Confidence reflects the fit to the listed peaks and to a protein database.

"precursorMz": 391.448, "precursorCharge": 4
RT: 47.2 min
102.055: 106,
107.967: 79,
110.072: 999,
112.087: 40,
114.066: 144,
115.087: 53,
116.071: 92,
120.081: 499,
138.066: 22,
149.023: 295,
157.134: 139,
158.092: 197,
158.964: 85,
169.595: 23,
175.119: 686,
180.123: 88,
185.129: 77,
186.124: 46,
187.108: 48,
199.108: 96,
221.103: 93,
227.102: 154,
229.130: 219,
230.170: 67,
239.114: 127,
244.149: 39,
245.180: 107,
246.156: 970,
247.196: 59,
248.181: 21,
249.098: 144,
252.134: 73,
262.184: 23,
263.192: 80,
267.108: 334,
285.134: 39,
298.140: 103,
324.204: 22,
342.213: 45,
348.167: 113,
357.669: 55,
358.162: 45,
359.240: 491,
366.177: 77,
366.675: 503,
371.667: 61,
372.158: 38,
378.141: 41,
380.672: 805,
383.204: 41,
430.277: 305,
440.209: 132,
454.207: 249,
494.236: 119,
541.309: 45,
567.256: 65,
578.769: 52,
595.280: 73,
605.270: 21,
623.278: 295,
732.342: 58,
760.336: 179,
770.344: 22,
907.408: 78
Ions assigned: 175.119 is y1+, 246.156 is y2+, 359.240 is y3+, 180.123 is y3++, 430.277 is y4+, 267.108 is b2+, 366.177 is b3+, 494.236 is b4+, 623.278 is b5+, 760.336 is b6+, 380.672 is b6++, 907.408 is b7+, 454.207 is b7++, 567.256 is b9++, 158.092 is y1-NH3+, 229.130 is y2-NH3+, 342.213 is y3-NH3+, 541.309 is y5-H2O+, 249.098 is b2-H2O+, 348.167 is b3-H2O+, 605.270 is b5-H2O+, 371.667 is b6-H2O++, 372.158 is b6-NH3++, 239.114 is a2+, 595.280 is a5+, 732.342 is a6+, 157.134 is internal AL-CO, 185.129 is internal AL, 199.108 is internal PE-CO, 227.102 is internal PE, 285.134 is internal HF, 298.140 is internal PEA, 102.055 is immonium E, 110.072 is immonium H, 112.087 is immonium R-NH3, 120.081 is immonium F
Interpretation: HEVQEHFPEALAR (almost certain)
Modifications: none
Backbone bonds with an ion: 10 of 12
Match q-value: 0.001
Residues whose order the peaks leave open: H1-E2, P8-E9

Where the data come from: Sample organism: Mus musculus. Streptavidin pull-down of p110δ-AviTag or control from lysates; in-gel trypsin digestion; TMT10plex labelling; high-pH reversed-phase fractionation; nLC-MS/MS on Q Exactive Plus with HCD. The sample: material: CD4+ T cell blasts; extract: streptavidin affinity purification; mixed: p110δ-AviTag vs control pull-down, unstimulated vs TCR-stimulated. Digestion protease: trypsin. Acquisition: HCD on Q Exactive Plus.